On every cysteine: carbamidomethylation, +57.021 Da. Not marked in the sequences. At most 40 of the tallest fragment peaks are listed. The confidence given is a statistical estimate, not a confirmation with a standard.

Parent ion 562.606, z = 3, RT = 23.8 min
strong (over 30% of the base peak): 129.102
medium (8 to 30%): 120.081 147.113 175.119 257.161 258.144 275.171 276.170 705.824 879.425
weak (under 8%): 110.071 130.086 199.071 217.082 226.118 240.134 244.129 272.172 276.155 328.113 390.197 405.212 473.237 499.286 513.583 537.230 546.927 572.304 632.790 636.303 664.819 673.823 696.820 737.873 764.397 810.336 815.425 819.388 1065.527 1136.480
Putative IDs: {"FKESESVDKVM(+15.99)DQK": 0.99}
Matched intensity: 80%
Backbone bonds with an ion: 11 of 13
Source protein: Heterogeneous nuclear ribonucleoprotein D0 (HNRNPD, Q14103)
Residues: 145-158
Organism: Homo sapiens
Interpreted peaks: imm. F = 120.081 | y1-H2O = 129.102 | y1-NH3 = 130.086 | y1 = 147.113 | internal-ES-H2O = 199.071 | internal-ES = 217.082 | internal-DK = 244.129 | y2-H2O = 257.161 | y2-NH3 = 258.144 | y2 = 275.171 | b2 = 276.170 | y3 = 390.197 | b3 = 405.212 | y4-CH4SO = 473.237 | y13 3+ = 513.583 | y4 = 537.230 | y5-CH4SO = 572.304 | y11-NH3 2+ = 632.790 | y5 = 636.303 | y12-CH4SO 2+ = 673.823 | y12-H2O 2+ = 696.820 | y12 2+ = 705.824 | y6 = 764.397 | y7-CH4SO = 815.425 | y7 = 879.425 | y9 = 1065.527

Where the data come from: In terms of species, the sample is from Homo sapiens. The sample: clinical group: histologically normal; time: adult; material: frontal cortex; extract: basic reversed-phase peptide fractionation; method: basic reversed-phase fractionation, LTQ Orbitrap Elite; fraction: 10. The spectra were recorded with HCD fragmentation.